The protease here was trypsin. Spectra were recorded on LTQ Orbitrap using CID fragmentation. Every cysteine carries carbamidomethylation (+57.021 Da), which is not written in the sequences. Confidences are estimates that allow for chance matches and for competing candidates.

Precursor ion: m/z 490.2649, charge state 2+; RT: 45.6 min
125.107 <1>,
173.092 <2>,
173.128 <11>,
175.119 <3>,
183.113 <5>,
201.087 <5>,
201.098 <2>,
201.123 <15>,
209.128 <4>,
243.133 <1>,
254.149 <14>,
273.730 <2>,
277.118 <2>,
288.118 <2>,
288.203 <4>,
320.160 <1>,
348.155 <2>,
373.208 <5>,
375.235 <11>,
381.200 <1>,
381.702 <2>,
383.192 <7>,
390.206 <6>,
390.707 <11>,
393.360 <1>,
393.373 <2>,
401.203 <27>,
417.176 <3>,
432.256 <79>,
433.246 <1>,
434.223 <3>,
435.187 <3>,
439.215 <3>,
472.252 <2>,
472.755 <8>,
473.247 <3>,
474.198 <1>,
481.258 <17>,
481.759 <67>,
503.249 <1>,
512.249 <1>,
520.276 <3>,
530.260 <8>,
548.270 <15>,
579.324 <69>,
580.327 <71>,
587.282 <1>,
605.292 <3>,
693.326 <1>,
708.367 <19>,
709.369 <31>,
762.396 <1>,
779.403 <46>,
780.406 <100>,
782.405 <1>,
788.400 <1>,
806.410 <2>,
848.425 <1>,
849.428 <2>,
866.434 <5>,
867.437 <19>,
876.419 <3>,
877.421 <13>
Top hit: LSAEFGSLR
Conf.: 99%
PTMs: none; Elemental formula: C43H70N12O14; Calculated monoisotopic mass: 978.5134 Da; Intensity explained: 51%; Order not fixed by the main ion series: none
Fragment assignments:
y1 +R	175.119
y2 +L	288.203
y3 +S	375.235
y4 +G	432.256
y5 +F	579.324
y6 +E	708.367
y7 +A	779.403
y7²⁺	390.206
y8 +S	866.434
b2 +LS	201.123
b4 +AE	401.203
b5 +F	548.270
b6 +G	605.292
y7-H2O²⁺	381.200
y8-H2O	848.425
b2-H2O	183.113
b3-H2O	254.149
b4-H2O	383.192
b5-H2O	530.260
b6-H2O	587.282
a2	173.128
a4	373.208
a5	520.276
precursor-H2O²⁺	481.258
int AE-CO	173.092
int AE	201.087
int EF	277.118
int SAE	288.118
int AEF	348.155
int SAEF	435.187